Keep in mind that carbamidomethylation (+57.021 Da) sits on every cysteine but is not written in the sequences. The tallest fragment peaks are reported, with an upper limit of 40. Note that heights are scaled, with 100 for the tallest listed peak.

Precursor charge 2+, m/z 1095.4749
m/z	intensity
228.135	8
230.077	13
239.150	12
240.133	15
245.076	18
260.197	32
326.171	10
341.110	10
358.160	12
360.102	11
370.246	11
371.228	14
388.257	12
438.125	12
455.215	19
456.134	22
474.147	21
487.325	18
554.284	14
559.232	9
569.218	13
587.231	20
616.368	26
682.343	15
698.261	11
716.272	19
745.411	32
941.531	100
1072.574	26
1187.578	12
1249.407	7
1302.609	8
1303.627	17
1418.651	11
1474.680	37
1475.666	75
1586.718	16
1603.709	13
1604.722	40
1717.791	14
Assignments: VQ internal = 228.135 | b(3) = 230.077 | DE internal = 245.076 | y(2) = 260.197 | PVE internal = 326.171 | b(4)-H2O = 341.110 | EDL internal = 358.160 | DED internal = 360.102 | y(3)-H2O = 370.246 | y(3)-NH3 = 371.228 | y(3) = 388.257 | PVEE internal = 455.215 | b(5)-H2O = 456.134 | b(5) = 474.147 | y(4) = 487.325 | PVEEV internal = 554.284 | a(6) = 559.232 | b(6)-H2O = 569.218 | b(6) = 587.231 | y(5) = 616.368 | PVEEVQ internal = 682.343 | b(7)-H2O = 698.261 | b(7) = 716.272 | y(6) = 745.411 | y(8) = 941.531 | y(9) = 1072.574 | y(10) = 1187.578 | b(12) = 1249.407 | y(11) = 1302.609 | y(13) = 1474.680 | y(14) = 1603.709
Leading candidate: GGDEDLEGDDDMPVEEVQKL
Posterior probability: 99%
Theoretical neutral mass: 2188.9318 Da
Share of listed intensity explained: 74%
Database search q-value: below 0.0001
Taxon: Sordaria macrospora
Order not fixed by the main ion series: G1-D3, E4-D5, G8-D9, P13-V14, K19-L20

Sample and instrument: Species of origin: Sordaria macrospora. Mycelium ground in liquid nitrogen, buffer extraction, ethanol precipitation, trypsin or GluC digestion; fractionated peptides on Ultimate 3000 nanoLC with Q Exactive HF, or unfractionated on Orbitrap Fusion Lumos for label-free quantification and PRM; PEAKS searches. Recorded for this sample: strain: R19027 (wild type); genotype: wild type; genome: PRJNA391581; material: mycelium; time: 7 days; medium: BMM liquid medium; method: trypsin digestion, pH 8. Digested with trypsin.